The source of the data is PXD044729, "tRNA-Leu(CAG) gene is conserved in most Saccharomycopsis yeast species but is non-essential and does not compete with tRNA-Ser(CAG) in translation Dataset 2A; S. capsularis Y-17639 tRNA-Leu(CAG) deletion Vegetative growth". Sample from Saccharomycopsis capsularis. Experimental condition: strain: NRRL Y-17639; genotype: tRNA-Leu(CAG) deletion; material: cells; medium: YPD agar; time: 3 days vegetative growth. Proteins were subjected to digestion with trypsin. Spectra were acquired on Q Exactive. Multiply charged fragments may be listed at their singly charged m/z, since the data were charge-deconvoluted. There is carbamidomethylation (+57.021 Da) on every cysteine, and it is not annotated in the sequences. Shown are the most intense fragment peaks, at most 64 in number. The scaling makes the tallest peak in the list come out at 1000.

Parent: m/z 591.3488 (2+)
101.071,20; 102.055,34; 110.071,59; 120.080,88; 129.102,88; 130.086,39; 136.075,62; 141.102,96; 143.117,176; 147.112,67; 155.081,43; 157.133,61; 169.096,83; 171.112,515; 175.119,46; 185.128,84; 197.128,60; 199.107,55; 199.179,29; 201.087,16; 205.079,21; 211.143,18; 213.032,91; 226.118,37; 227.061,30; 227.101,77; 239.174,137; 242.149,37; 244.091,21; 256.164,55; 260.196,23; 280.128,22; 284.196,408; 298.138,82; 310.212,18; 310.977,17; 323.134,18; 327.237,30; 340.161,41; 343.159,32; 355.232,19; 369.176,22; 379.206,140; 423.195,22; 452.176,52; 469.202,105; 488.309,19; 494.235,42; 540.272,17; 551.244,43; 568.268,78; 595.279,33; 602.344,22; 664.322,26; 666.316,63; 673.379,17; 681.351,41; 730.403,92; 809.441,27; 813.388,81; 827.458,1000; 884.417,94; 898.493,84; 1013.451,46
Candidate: VALAPGANEVLK
Confidence: 99%
Modified residues: none
Monoisotopic mass: 1180.6816 Da
Mass error: +1.2 ppm
Intensity explained: 66%
Bond coverage: 9 of 11
Source protein: DNA-directed RNA polymerase II subunit (DASC09_044710, A0AAV5QRH6)
Measured neutral mass: 1180.683 Da
Residues the ladder does not order: V1-A2, E9-V10
Labelled peaks:
101.071,20 = ?; 102.055,34 = immonium E; 110.071,59 = ?; 120.080,88 = ?; 129.102,88 = y1-H2O; 130.086,39 = y1-NH3; 136.075,62 = ?; 141.102,96 = internal-AP-CO; 143.117,176 = a2; 147.112,67 = y1; 155.081,43 = internal-PG; 157.133,61 = internal-AL-CO; 169.096,83 = internal-AP; 171.112,515 = b2; 175.119,46 = ?; 185.128,84 = internal-AL; 197.128,60 = ?; 199.107,55 = ?; 199.179,29 = ?; 201.087,16 = ?; 205.079,21 = ?; 211.143,18 = ?; 213.032,91 = ?; 226.118,37 = internal-APG; 227.061,30 = ?; 227.101,77 = ?; 239.174,137 = ?; 242.149,37 = ?; 244.091,21 = internal-NE; 256.164,55 = internal-ALA; 260.196,23 = y2; 280.128,22 = ?; 284.196,408 = b3; 298.138,82 = ?; 310.212,18 = ?; 310.977,17 = ?; 323.134,18 = ?; 327.237,30 = a4; 340.161,41 = internal-PGAN; 343.159,32 = internal-NEV; 355.232,19 = b4; 369.176,22 = ?; 379.206,140 = ?; 423.195,22 = ?; 452.176,52 = ?; 469.202,105 = internal-PGANE; 488.309,19 = y4; 494.235,42 = ?; 540.272,17 = ?; 551.244,43 = ?; 568.268,78 = internal-PGANEV; 595.279,33 = ?; 602.344,22 = y5; 664.322,26 = ?; 666.316,63 = ?; 673.379,17 = y6; 681.351,41 = ?; 730.403,92 = y7; 809.441,27 = y8-H2O; 813.388,81 = ?; 827.458,1000 = y8; 884.417,94 = ?; 898.493,84 = y9; 1013.451,46 = ?